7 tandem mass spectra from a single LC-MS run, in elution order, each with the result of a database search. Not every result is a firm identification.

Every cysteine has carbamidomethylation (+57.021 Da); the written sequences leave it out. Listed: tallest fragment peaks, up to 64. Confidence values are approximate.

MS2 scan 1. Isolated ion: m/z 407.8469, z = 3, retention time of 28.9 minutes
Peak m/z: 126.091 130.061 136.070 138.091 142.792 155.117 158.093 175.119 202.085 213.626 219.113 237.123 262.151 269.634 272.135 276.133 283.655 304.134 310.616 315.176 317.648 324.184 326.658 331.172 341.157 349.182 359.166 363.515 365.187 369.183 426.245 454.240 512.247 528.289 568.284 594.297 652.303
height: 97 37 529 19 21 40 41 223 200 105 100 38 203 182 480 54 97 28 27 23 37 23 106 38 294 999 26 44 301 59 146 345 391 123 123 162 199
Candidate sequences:
1) RDSLGT(+79.97)YSSR	fairly high, 90%
2) RDS(+79.97)LGTYSSR	very low, 10%
Positional isomers that this scan does not fully resolve.
Mods: phosphorylation on T6
Precursor error: +0.2 ppm
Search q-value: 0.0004
Order not fixed by the main ion series: R1-D2, L4-T6
Assigned peaks, assuming the first: y1-NH3 (158.093); y1 (175.119); y2 (262.151); b2 (272.135); y6-H3PO4 2+ (326.658); a3 (331.172); b3-H2O (341.157); y3 (349.182); b3 (359.166); b4-H2O (454.240); y4 (512.247); y6-H3PO4 (652.303)

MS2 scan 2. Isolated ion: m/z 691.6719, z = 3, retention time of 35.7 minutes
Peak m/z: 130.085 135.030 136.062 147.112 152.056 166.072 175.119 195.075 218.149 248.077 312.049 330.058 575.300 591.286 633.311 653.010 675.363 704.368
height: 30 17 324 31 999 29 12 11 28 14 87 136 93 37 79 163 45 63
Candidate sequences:
1) RYPSSISSS(+79.97)PQKDLTQAK	low, 55%
2) RYPSSISS(+79.97)SPQKDLTQAK	very low, 15%
3) RYPSSIS(+79.97)SSPQKDLTQAK	very low, 15%
Positional isomers that this scan does not fully resolve.
Assigned peaks, assuming the first: y1-NH3 (130.085); y1 (147.112); y2 (218.149); b5 (591.286); y6 (675.363); b6 (704.368)

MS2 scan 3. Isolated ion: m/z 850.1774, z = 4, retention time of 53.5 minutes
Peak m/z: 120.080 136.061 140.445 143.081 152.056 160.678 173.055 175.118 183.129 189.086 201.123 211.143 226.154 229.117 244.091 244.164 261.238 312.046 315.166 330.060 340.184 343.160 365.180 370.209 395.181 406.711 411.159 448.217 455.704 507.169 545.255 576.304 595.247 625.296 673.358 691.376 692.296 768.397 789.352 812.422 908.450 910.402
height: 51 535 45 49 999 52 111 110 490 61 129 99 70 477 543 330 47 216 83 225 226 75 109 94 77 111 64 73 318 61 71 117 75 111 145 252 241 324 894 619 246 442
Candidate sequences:
1) LDSTQLQQLHNQVLLEQHQLQNPPPSS(+79.97)PK	medium, 80%
2) LDSTQLQQLHNQVLLEQHQLQNPPPS(+79.97)SPK	very low, 5%
Positional isomers that this scan does not fully resolve.
Assigned peaks, assuming the first: a2 (201.123); y2-H2O (226.154); b2 (229.117); y2 (244.164); int. QLQ (370.209); y7 2+ (395.181); y3 (411.159); b5 (545.255); y5 (595.247); y7-H3PO4 (691.376); y6 (692.296); y7 (789.352)

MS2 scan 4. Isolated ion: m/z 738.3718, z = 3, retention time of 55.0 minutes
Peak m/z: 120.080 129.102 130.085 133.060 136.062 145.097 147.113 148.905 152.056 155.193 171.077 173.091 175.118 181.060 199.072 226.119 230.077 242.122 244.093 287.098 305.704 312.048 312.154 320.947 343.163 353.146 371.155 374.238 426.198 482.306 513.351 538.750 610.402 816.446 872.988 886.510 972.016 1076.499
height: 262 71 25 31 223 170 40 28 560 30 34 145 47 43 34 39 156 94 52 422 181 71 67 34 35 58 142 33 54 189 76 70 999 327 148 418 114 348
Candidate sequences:
1) TAS(+79.97)EINFDKLQFEPPLRK	fairly high, 90%
Mods: phosphorylation on S3
Precursor error: +0.3 ppm
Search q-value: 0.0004
Order not fixed by the main ion series: T1-A2, S3-E4, N6-Q11, F12-E13, P15-R17
Assigned peaks: imm. F (120.080); y1-H2O (129.102); y1-NH3 (130.085); a2 (145.097); y1 (147.113); b2 (173.091); y5 2+ (305.704); b4-H3PO4 (371.155); y4 (513.351); y5 (610.402); y13 2+ (816.446); y14 2+ (872.988); y7 (886.510); y16-H3PO4 2+ (972.016)

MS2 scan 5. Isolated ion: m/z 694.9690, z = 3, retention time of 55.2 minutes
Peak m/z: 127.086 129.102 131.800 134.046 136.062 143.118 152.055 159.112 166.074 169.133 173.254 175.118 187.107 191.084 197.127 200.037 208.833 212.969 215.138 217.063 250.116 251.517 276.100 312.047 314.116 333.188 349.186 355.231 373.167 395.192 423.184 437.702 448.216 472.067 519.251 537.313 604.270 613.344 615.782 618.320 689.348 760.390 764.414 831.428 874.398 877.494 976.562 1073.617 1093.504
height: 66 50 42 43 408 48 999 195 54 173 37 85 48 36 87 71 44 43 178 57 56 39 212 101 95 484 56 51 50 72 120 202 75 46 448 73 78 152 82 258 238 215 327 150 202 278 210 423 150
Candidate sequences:
1) ELS(+79.97)ESQVHMMAAAVADGTR	medium, 65%
2) ELSES(+79.97)QVHMMAAAVADGTR	very low, 35%
Positional isomers that this scan does not fully resolve.
Assigned peaks, assuming the first: y1 (175.118); a2 (215.138); y3 (333.188); y4 (448.216); y5 (519.251); y12 2+ (615.782); y6 (618.320); y7 (689.348); y8 (760.390); y9 (831.428); y11 (1093.504)

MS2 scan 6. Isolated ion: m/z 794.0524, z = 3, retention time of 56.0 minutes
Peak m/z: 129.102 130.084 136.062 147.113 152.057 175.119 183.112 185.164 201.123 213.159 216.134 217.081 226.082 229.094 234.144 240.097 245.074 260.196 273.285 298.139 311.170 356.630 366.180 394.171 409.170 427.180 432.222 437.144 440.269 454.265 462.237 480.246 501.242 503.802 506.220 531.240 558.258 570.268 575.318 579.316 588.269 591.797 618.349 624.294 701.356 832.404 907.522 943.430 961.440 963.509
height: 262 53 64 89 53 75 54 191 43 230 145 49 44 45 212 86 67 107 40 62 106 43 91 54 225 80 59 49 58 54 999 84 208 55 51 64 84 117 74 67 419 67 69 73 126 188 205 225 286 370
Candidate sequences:
1) VLSKPPEGVVSEVEMLSS(+79.97)QER	fairly high, 95%
Mods: phosphorylation on S18
Precursor error: -1.6 ppm
Order not fixed by the main ion series: V1-L2, S3-V9, S11-S18, Q19-E20
Assigned peaks: y1 (175.119); a2 (185.164); b2 (213.159); y3 (432.222); b9 2+ (454.265); int. PPEGV (480.246); y4-H3PO4 (501.242); b10 2+ (503.802); int. PPEGVV (579.316); y5-H3PO4 (588.269); y6-H3PO4 (701.356); y7-H3PO4 (832.404); b9 (907.522); y8-H3PO4 (961.440)

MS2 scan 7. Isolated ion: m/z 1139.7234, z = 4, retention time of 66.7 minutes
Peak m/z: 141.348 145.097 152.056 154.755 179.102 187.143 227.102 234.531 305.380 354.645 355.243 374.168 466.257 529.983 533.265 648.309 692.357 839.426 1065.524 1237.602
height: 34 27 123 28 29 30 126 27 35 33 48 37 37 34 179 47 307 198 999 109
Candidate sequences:
1) DDPPTHS(+79.97)QPDSDDEAEEIQWSDDENTATLTAPEFPEFATK	very low, 20%
2) DDPPTHSQPDS(+79.97)DDEAEEIQWSDDENTATLTAPEFPEFATK	very low, 10%
3) DDPPTHSQPDSDDEAEEIQWS(+79.97)DDENTATLTAPEFPEFATK	very low, 10%
4) DDPPT(+79.97)HSQPDSDDEAEEIQWSDDENTATLTAPEFPEFATK	very low, 10%
Positional isomers that this scan does not fully resolve.
Assigned peaks, assuming the first: int. PE (227.102); int. PEF (374.168); y4 (466.257); y9 2+ (533.265); y6 (692.357); y7 (839.426); y9 (1065.524); y11 (1237.602)

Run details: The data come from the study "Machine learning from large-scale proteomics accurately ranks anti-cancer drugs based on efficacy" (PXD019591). This sample is of Homo sapiens origin. Conditions of this sample: material: cancer cell line. Cleaved with trypsin. MS instrument: Q Exactive Plus.